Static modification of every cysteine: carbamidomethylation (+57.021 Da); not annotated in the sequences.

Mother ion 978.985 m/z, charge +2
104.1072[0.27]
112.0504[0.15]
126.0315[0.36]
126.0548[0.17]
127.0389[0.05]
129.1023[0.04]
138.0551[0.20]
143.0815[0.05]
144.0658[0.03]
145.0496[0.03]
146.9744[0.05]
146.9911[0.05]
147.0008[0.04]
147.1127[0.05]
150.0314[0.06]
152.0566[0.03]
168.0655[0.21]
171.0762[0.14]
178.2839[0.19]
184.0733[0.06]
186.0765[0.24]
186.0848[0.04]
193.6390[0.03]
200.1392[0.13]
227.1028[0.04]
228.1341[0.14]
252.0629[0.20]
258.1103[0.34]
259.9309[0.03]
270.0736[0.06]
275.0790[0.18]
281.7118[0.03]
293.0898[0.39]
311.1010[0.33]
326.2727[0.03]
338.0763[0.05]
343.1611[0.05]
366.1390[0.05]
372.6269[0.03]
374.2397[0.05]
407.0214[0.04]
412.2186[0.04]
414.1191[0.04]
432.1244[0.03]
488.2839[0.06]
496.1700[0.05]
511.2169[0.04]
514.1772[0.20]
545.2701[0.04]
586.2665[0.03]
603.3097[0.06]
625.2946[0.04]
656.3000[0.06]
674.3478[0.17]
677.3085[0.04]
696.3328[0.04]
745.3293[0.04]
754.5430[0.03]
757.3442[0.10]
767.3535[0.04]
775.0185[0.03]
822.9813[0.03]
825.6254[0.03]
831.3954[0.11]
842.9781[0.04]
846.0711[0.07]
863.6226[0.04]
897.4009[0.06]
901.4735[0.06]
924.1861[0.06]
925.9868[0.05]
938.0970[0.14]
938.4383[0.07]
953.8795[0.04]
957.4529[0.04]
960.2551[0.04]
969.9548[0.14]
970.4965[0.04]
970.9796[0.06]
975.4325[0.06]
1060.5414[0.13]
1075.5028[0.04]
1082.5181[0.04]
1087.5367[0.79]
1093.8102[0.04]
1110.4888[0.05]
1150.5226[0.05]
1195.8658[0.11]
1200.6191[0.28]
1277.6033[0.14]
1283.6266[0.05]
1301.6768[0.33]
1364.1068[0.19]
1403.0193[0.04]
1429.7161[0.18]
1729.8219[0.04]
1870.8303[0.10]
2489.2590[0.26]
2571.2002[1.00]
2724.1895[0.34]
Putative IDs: {"NLN(deam)GQQTLGENIADNGGIK": 0.99}
Explained intensity: 24% | Protein's organism: Exaiptasia diaphana | Observed mass: 1955.955 Da | Order taken from the database: N1-L2, G4-Q5, G9-E10, N11-I12, G16-I18
Explained peaks:
* 129.1023 = y1-H2O
* 147.1127 = y1
* 200.1392 = a2
* 228.1341 = b2
* 343.1611 = b3
* 374.2397 = y4
* 488.2839 = y5
* 511.2169 = b5-NH3
* 603.3097 = y6
* 656.3000 = b6
* 674.3478 = y7
* 757.3442 = b7
* 901.4735 = y9
* 1087.5367 = y11
* 1200.6191 = y12
* 1283.6266 = b12
* 1301.6768 = y13
* 1429.7161 = y14
* 1729.8219 = y17

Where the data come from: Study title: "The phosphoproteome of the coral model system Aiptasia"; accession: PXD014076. Species: Exaiptasia diaphana. Recorded for this sample: material: whole anemones; extract: TiO2 phosphopeptide enrichment after high pH fractionation. The protease here was trypsin. Where isotope peaks gave a fragment's charge, it was converted to its singly charged m/z.